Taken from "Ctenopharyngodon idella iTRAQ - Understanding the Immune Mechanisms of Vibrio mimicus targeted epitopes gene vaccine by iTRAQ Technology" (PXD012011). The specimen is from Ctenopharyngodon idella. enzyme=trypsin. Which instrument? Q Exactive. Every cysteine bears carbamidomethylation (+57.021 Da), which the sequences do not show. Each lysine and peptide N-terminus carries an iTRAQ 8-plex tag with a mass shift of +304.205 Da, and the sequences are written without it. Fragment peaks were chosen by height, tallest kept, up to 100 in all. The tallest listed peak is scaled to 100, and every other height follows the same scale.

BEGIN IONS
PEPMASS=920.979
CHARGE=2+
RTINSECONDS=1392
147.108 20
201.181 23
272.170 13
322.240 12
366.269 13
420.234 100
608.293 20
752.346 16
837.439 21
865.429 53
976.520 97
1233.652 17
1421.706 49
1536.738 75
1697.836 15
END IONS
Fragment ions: 272.170 y2 +PR | 976.520 y10 | 1233.652 y13 +SGL | 1421.706 y15 +GM | 420.234 b1 +D | 608.293 b3 +GM | 752.346 b5 +SG | 865.429 b6 +L | 837.439 a6
Hits:
#1 DGMSGLP[+15.9949]GPIGPP[+15.9949]GPR [30%]
#2 none of these [70%]
Neutral mass: 1839.943 Da